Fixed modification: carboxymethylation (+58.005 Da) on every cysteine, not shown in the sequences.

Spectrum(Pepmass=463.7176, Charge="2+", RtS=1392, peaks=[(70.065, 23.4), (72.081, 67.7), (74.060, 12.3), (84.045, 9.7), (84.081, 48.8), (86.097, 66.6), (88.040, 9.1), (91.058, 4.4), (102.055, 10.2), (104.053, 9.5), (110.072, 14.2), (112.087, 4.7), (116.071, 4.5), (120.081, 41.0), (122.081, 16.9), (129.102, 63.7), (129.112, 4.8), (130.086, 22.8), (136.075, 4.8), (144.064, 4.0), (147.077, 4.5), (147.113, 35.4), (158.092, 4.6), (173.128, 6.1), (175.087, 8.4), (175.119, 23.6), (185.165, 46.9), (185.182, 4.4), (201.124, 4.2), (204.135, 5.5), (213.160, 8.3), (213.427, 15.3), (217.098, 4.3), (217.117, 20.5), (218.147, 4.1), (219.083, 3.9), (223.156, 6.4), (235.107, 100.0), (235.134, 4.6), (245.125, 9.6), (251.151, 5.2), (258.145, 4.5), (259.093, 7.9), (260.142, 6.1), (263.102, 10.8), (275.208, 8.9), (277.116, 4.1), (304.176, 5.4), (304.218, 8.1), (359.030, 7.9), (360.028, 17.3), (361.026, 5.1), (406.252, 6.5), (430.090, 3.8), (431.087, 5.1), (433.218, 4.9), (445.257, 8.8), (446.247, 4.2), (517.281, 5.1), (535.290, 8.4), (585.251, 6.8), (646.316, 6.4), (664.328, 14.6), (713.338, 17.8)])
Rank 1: DFEEMKK
Estimated probability: 0.99
Lower-ranked matches: none found
Molecular formula: C40H63N9O14S
Monoisotopic mass: 925.4215 Da
Cleavages seen: 5 of 6
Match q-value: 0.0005
Precursor neutral mass: 925.421 Da
Residues whose order the peaks leave open: D1-F2
Matched peaks: 235.107 a2, 129.102 y1-18, 84.081 K-17 immonium, 120.081 F immonium, 147.113 y1, 130.086 y1-17, 664.328 y5, 263.102 b2, 102.055 E immonium, 84.045 E-18 immonium, 104.053 M immonium, 88.040 a1, 275.208 y2, 535.290 y4, 406.252 y3, 646.316 y5-18, 517.281 y4-18

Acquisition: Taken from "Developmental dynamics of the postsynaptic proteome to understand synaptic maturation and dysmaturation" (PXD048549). The study's record names Callithrix jacchus and Mus musculus. Recorded for this sample: health: normal; time: adult; extract: postsynaptic density fraction. Peptides were produced with trypsin as the protease. Mass spectrometer Q Exactive HF-X, fragmentation HCD.